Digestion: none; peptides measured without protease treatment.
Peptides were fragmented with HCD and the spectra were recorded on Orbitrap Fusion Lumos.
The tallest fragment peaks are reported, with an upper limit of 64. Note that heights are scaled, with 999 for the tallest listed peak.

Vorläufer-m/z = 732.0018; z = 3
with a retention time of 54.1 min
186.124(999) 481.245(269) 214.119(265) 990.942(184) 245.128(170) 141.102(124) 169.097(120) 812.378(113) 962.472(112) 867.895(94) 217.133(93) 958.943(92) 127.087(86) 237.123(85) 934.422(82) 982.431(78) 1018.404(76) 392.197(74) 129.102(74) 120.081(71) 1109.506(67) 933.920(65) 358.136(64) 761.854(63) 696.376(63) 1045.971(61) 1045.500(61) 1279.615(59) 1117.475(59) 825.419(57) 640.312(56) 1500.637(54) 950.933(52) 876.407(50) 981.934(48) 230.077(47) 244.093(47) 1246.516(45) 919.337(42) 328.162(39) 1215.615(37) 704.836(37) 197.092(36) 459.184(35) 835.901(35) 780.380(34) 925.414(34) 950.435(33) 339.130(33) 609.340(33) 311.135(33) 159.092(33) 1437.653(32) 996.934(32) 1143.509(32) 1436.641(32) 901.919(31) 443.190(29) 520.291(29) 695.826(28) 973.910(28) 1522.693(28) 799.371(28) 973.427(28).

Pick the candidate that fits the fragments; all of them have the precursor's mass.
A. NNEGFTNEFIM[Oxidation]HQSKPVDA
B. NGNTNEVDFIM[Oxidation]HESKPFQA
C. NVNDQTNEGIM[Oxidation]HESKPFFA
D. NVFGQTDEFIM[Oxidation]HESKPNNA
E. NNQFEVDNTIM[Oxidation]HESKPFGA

The answer is NVNDQTNEGIM[Oxidation]HESKPFFA, option C.

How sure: 99%
Assignments:
237.123  y2
481.245  y4
609.340  y5
696.376  y6
825.419  y7
962.472  y8
1109.506  y9
1279.615  y11
640.312  y11^2
704.836  y12^2
1522.693  y13
761.854  y13^2
812.378  y14^2
876.407  y15^2
933.920  y16^2
990.942  y17^2
214.119  b2
328.162  b3
443.190  b4
1215.615  y11-64
695.826  y12-18^2
780.380  y14-64^2
867.895  y15-17^2
901.919  y16-64^2
925.414  y16-17^2
958.943  y17-64^2
981.934  y17-18^2
982.431  y17-17^2
197.092  b2-17
311.135  b3-17
186.124  a2
217.133  int. PF-28
230.077  int. ND
244.093  int. DQ
245.128  int. PF
358.136  int. NDQ
392.197  int. PFF
459.184  int. NDQT
520.291  int. KPFF
120.081  F immonium
934.422  y16^2 M+1